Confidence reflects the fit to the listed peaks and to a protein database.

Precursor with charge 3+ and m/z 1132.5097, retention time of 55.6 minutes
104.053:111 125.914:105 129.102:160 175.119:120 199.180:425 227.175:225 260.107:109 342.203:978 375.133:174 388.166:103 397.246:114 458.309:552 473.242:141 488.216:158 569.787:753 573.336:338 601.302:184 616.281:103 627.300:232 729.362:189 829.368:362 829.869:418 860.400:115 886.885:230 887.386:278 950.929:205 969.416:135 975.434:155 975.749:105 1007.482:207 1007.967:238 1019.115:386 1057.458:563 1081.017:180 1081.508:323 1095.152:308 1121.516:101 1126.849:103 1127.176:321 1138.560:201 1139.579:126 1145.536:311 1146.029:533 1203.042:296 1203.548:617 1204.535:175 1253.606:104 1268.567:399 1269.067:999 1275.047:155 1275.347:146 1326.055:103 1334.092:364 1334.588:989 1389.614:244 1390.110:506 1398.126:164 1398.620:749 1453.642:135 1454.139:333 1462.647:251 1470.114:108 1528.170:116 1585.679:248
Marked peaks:
175.119 y1 +R
458.309 y4 +IIG
573.336 y5 +D
1138.560 y9
569.787 y9 2+
1253.606 y10 +D
627.300 y10 2+
829.368 y14 2+
886.885 y15 2+ +D
950.929 y16 2+ +K
1007.482 y17 2+ +L
1081.017 y18 2+ +F
1145.536 y19 2+ +E
1203.042 y20 2+ +D
1268.567 y21 2+ +M
1334.092 y22 2+ +M
1398.126 y23 2+ +Q
227.175 b2 +IL
342.203 b3 +D
473.242 b4 +M
601.302 b5 +Q
729.362 b6 +Q
860.400 b7 +M
1389.614 y23-NH3 2+
1453.642 y24-NH3 2+
199.180 a2
260.107 internal MQ
375.133 internal DMQ
388.166 internal MQQ
488.216 internal LDMQ
104.053 imm. M
829.869 y14 2+ isotope
887.386 y15 2+ isotope
1146.029 y19 2+ isotope
1203.548 y20 2+ isotope
1269.067 y21 2+ isotope
1334.588 y22 2+ isotope
1390.110 y23-NH3 2+ isotope
1454.139 y24-NH3 2+ isotope
Shortlist:
1. ILDMQQMMDEFLKDSAMDDYRMDDIIGR (almost certain)
Modifications: none
Molecular formula: C142H227N37O49S5
Calculated mass: 3394.5012 Da
Precursor mass error: +1.8 ppm
Source protein: PDZ/DHR/GLGF domain protein (Amuc_1844, B2UN50)
Protein positions: 192-219
Protein's organism: Akkermansia muciniphila
Measured neutral mass: 3394.507 Da
Stretches of unproven order: S15-D18, Y20-D23, I25-G27

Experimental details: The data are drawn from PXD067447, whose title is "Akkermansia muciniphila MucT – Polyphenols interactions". The analysed material came from Akkermansia muciniphila ATCC BAA-835. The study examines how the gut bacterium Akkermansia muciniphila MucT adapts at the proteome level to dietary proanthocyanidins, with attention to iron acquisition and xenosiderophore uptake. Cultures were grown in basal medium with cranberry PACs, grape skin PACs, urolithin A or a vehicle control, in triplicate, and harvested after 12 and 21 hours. Recorded for this sample: strain: MucT (ATCC BAA-835); material: cells; medium: basal medium; treatment: vehicle control; time: 12 h. Digestion was done with trypsin. The mass spectrometer used was Orbitrap Exploris 480, with HCD as the fragmentation method.